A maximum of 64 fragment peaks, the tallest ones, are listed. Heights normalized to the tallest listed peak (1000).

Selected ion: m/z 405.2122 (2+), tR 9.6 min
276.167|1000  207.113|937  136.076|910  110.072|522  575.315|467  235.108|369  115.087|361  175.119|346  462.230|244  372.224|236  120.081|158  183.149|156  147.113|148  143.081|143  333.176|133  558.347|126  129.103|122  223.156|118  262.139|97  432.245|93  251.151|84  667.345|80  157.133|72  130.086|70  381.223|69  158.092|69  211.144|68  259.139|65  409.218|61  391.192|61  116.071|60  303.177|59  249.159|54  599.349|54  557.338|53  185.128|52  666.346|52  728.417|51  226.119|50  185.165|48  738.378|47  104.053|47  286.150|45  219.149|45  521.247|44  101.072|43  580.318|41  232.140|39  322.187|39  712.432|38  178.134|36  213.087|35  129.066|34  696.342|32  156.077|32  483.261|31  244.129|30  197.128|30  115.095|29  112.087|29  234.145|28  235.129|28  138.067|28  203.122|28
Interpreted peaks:
175.119: y1 +R
276.167: y2 +T
391.192: y3 +D
462.230: y4 +A
575.315: y5 +L
738.378: y6 +Y
235.108: b2 +AY
158.092: y1-NH3
259.139: y2-NH3
207.113: a2
157.133: internal-LA-CO
185.128: internal-LA
112.087: imm R-NH3
136.076: imm Y
Best candidate: AYLADTR
Confidence in the match: 99%
PTMs: none
Molecular formula: C35H56N10O12
Calculated monoisotopic mass: 808.4079 Da
Precursor mass error: +2.4 ppm
Residues the ladder does not order: none

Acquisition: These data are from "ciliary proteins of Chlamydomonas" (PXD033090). The analysed material came from Chlamydomonas reinhardtii. Conditions of this sample: strain: 21gr (CC-1690, mt+); genotype: wild type; material: cilia. Cleaved with trypsin. Data were collected with HCD fragmentation on Q Exactive HF.